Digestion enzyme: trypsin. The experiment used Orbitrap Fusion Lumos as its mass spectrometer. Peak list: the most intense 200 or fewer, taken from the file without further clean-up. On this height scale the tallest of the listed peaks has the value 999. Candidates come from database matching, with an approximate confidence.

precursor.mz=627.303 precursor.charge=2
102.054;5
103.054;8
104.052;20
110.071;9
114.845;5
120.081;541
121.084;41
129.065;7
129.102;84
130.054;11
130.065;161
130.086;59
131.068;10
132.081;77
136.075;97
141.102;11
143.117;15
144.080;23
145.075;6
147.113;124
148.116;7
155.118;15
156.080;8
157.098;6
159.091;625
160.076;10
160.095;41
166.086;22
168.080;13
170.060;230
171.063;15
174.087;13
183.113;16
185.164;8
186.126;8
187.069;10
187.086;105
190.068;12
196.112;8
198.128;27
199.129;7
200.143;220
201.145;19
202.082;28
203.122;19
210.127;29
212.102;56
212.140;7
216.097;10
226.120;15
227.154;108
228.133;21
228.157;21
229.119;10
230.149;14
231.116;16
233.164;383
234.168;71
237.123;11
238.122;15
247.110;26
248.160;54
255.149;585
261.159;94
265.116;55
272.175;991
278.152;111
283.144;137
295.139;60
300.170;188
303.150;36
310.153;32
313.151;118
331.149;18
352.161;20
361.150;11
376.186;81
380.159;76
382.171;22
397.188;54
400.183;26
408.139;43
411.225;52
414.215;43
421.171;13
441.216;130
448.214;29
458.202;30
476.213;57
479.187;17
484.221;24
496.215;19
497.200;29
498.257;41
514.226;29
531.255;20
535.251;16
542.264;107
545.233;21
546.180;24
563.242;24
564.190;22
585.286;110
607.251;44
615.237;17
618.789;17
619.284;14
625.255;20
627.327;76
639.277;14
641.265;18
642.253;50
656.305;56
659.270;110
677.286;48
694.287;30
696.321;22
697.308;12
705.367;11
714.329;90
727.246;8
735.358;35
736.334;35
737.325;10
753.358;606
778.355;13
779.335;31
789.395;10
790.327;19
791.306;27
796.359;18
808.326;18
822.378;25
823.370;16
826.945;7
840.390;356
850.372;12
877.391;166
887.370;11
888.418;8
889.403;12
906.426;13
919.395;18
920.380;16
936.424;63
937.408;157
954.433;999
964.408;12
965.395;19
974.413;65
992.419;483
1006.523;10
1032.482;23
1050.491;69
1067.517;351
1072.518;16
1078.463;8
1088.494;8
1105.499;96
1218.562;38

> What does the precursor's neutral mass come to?
Taking the proton mass 1.00728 off the m/z and then multiplying by 2 gives 1252.591 Da.

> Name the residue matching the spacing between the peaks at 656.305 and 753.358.
The spacing comes out at 97.053. That corresponds to proline (P), residue mass 97.053.

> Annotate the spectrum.
m/z 147.113: y(1) +K
m/z 278.152: y(2) +M
m/z 441.216: y(3) +Y
m/z 542.264: y(4) +T
m/z 656.305: y(5) +N
m/z 753.358: y(6) +P
m/z 840.390: y(7) +S
m/z 954.433: y(8) +N
m/z 1067.517: y(9) +L
m/z 300.170: b(2) +WL
m/z 414.215: b(3) +N
m/z 129.102: y(1)-H2O
m/z 130.086: y(1)-NH3
m/z 639.277: y(5)-NH3
m/z 736.334: y(6)-NH3
m/z 822.378: y(7)-H2O
m/z 823.370: y(7)-NH3
m/z 936.424: y(8)-H2O
m/z 937.408: y(8)-NH3
m/z 1050.491: y(9)-NH3
m/z 397.188: b(3)-NH3
m/z 484.221: b(4)-NH3
m/z 796.359: b(7)-NH3
m/z 272.175: a(2)
m/z 618.789: precursor-NH3^2+
m/z 174.087: internal NS-CO
m/z 202.082: internal NS
m/z 212.102: internal PN
m/z 216.097: internal NT
m/z 228.133: internal LN
m/z 237.123: internal TY-CO
m/z 265.116: internal TY
m/z 295.139: internal PNT-H2O
m/z 313.151: internal PNT
m/z 400.183: internal SPNT
m/z 476.213: internal PNTY
m/z 607.251: internal PNTYM
m/z 104.052: M immonium
m/z 136.075: Y immonium
m/z 159.091: W immonium
m/z 148.116: y(1) isotope
m/z 160.095: W immonium isotope

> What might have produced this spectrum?
WLNSPNTYMK [99%]

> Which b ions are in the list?
b2 and b3.

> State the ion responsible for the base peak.
The annotation at m/z 954.433 is y(8), which stands for the last 8 residues (NSPNTYMK), charge 1+.

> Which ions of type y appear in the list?
y1, y2, y3, y4, y5, y6, y7, y8 and y9.

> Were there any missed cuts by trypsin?
None present.